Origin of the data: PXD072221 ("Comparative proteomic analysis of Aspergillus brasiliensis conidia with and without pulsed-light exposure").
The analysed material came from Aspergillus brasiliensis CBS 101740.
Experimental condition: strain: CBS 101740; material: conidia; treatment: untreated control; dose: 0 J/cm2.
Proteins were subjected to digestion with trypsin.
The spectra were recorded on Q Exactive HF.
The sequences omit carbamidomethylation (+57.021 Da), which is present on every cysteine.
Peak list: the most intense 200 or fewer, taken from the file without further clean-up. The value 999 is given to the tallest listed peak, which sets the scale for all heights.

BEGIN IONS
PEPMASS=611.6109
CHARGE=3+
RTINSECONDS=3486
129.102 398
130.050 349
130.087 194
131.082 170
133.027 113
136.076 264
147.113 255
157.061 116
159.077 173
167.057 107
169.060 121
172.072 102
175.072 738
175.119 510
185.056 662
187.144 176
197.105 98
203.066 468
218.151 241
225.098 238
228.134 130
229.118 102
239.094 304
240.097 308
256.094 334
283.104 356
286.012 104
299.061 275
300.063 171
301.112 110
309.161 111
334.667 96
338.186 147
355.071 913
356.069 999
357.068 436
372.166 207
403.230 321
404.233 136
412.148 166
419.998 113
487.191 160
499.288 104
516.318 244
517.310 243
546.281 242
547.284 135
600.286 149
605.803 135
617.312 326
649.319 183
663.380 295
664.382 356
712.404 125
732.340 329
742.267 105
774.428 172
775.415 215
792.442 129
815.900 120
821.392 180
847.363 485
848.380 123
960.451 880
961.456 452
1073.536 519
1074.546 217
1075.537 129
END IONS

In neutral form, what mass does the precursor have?
Subtract 1.00728 from the m/z and multiply the result by 3: 1831.811 Da.

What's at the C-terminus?
Arginine, R.

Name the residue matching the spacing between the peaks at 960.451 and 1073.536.
For a gap of 113.085, the match is leucine or isoleucine (L/I), with residue mass 113.084.

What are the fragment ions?
y1+	175.119
y4+	546.281
y5+	617.312
y5++	309.161
y6+	732.340
y7+	847.363
y8+	960.451
y9+	1073.536
y10++	605.803
y11++	649.319
b2+	203.066
y5-NH3+	600.286
b2-H2O+	185.056
b3-H2O+	256.094
b7-H2O+	742.267
a2+	175.072
int. FSH	372.166
int. DFSH	487.191
y4+ M+1	547.284
y8+ M+1	961.456
y9+ M+1	1074.546

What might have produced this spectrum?
DSADFSHIIDDASFHR
Reliability: 99%

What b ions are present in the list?
b2.

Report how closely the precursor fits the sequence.
Error -0.9 ppm vs. calculated m/z 611.6115.

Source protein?
Aldehyde dehydrogenase (ASPBRDRAFT_455429, A0A1L9USB8), residues 292 to 307.

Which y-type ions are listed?
y1, y4, y5, y6, y7, y8, y9, y10 and y11.